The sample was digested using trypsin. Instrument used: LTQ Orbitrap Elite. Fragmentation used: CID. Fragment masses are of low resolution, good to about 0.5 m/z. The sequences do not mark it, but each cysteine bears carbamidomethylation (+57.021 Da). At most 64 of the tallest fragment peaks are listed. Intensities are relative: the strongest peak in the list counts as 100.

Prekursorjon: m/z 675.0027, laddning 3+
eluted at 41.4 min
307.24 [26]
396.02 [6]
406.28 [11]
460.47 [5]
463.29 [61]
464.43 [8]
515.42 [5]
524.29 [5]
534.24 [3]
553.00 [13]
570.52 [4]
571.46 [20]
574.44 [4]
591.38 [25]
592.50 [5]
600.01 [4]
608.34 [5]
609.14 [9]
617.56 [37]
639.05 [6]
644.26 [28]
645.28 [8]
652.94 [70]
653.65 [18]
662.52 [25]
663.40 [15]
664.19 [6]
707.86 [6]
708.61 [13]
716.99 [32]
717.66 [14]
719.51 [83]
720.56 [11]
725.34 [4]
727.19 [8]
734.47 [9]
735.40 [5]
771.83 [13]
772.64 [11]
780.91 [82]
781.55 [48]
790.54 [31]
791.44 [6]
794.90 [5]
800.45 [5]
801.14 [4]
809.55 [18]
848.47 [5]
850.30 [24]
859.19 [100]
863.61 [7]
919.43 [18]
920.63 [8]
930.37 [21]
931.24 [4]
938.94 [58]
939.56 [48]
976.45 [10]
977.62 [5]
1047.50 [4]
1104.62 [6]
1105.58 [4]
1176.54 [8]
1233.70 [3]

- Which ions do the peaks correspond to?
  307.24 = y2, 396.02 = y8²⁺, 406.28 = y3, 460.47 = y9²⁺, 463.29 = y4, 464.43 = y4 isotope, 515.42 = y10-H2O²⁺, 524.29 = y10²⁺, 553.00 = b9²⁺, 571.46 = b5, 574.44 = y5-NH3, 591.38 = y5, 592.50 = y5 isotope, 617.56 = b10²⁺, 652.94 = b11²⁺, 662.52 = y6, 716.99 = b13²⁺, 719.51 = y7, 720.56 = y7 isotope, 727.19 = y13²⁺, 734.47 = b6, 735.40 = b6 isotope, 780.91 = b14²⁺, 790.54 = y8, 791.44 = y8 isotope, 800.45 = b15-H2O²⁺, 809.55 = b15²⁺, 859.19 = b16²⁺, 863.61 = b7, 919.43 = y9, 920.63 = y9 isotope, 938.94 = b17²⁺, 1047.50 = y10, 1104.62 = b9, 1105.58 = b9 isotope, 1233.70 = b10

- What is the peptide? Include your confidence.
  KTQNVYELQEAGAQGVCK
Conf.: 99%

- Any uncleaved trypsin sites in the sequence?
  Missed cleavages: 1; C-terminal to K1.